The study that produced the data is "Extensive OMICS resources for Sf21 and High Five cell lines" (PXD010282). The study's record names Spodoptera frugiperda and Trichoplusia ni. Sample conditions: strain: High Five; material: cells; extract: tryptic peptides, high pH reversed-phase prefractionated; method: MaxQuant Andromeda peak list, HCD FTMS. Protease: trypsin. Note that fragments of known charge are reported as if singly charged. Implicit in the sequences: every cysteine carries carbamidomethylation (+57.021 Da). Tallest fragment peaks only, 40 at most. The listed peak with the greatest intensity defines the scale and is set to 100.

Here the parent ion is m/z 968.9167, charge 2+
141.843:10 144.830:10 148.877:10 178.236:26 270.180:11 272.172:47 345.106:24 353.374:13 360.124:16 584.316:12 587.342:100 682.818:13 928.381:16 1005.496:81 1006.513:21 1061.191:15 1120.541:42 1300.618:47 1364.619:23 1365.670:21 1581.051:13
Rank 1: DNDLDPM(+15.99)DPASYSDIPR
Probability correct: 0.90
Close rivals: n/a
PTMs: oxidation on M7
Elemental formula: C80H121N21O33S
Calculated monoisotopic mass: 1935.8156 Da
Precursor error: +1.7 ppm
Intensity explained: 51%
Cleavages seen: 5 of 16
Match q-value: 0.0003
Observed mass: 1935.819 Da
Residues the ladder does not order: D1-D3, L4-D5, P6-M7, P9-I15, P16-R17
Annotation: 272.172 y2 | 345.106 b3 | 360.124 internal DPM(+15.99) | 682.818 y12^2 | 1005.496 y9 | 1120.541 y10 | 1300.618 y12-CH4SO | 1364.619 y12